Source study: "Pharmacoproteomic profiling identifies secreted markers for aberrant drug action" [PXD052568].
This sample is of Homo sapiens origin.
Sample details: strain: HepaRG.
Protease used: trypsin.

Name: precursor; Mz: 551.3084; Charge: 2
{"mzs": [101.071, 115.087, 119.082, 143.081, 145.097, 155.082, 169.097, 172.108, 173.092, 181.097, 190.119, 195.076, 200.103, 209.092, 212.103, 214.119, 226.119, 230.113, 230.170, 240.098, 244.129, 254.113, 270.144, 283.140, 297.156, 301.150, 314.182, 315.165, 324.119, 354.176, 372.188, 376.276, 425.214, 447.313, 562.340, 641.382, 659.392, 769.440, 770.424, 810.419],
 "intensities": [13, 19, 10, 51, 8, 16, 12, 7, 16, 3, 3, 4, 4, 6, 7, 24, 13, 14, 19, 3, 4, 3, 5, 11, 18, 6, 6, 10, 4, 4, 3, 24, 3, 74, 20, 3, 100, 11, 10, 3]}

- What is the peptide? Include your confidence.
  AAATQPDAK(tmt)
Match confidence: 99%

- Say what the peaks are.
  immonium Q = 101.071, a2+ = 115.087, b2+ = 143.081, internal AT-CO = 145.097, internal AT-H2O = 155.082, internal AT = 173.092, internal TQ-H2O = 212.103, b3+ = 214.119, internal QP = 226.119, internal TQ = 230.113, cleaved tag = 230.170, internal AAT = 244.129, internal ATQ-H2O = 283.140, b4-H2O+ = 297.156, internal ATQ = 301.150, b4+ = 315.165, internal AATQ = 372.188, y1+ = 376.276, b5-H2O+ = 425.214, y2+ = 447.313, y3+ = 562.340, y4-H2O+ = 641.382, y4+ = 659.392, y5-H2O+ = 769.440, y5-NH3+ = 770.424